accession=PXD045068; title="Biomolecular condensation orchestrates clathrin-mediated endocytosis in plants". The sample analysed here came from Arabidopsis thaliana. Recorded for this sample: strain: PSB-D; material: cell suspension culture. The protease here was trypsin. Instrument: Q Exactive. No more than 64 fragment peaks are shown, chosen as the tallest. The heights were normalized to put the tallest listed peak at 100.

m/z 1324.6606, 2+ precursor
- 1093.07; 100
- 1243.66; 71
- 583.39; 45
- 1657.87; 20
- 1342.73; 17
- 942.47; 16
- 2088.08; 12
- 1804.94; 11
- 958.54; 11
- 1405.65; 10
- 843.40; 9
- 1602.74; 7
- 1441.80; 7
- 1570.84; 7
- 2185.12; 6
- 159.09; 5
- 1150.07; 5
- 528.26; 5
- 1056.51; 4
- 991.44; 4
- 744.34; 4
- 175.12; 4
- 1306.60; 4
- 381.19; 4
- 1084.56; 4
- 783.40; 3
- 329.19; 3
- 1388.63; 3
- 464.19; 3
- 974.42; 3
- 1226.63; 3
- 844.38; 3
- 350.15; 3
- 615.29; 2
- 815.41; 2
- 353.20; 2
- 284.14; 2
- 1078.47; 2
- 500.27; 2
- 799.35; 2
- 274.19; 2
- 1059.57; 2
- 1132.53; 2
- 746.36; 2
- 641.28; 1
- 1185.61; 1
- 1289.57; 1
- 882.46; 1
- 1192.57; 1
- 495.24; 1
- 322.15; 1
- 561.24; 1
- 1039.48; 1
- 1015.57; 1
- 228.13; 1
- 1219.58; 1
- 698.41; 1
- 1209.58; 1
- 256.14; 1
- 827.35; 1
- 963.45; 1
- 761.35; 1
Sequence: WYNPPWFSEVVPSTPYDPLVVR
Posterior probability: 99%
Mods: none
Share of listed intensity explained: 85%
Cleavages seen: 15 of 21
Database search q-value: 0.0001
Observed mass: 2647.307 Da
Identified fragments: 175.12 is y1 | 274.19 is y2 | 583.39 is y5 | 698.41 is y6 | 958.54 is y8 | 1059.57 is y9 | 1243.66 is y11 | 1342.73 is y12 | 1441.80 is y13 | 1570.84 is y14 | 1657.87 is y15 | 1804.94 is y16 | 2088.08 is y18 | 2185.12 is y19 | 1093.07 is y19 2+ | 1150.07 is y20 2+ | 350.15 is b2 | 464.19 is b3 | 561.24 is b4 | 844.38 is b6 | 991.44 is b7 | 1078.47 is b8 | 1306.60 is b10 | 1405.65 is b11 | 1226.63 is y11-NH3 | 1084.56 is y19-NH3 2+ | 641.28 is b5-NH3 | 827.35 is b6-NH3 | 974.42 is b7-NH3 | 1289.57 is b10-NH3 | 1388.63 is b11-NH3 | 322.15 is a2 | 963.45 is a7 | 256.14 is PW-CO internal | 284.14 is PW internal | 381.19 is PPW internal | 528.26 is PPWF internal | 615.29 is PPWFS internal | 159.09 is Imm-W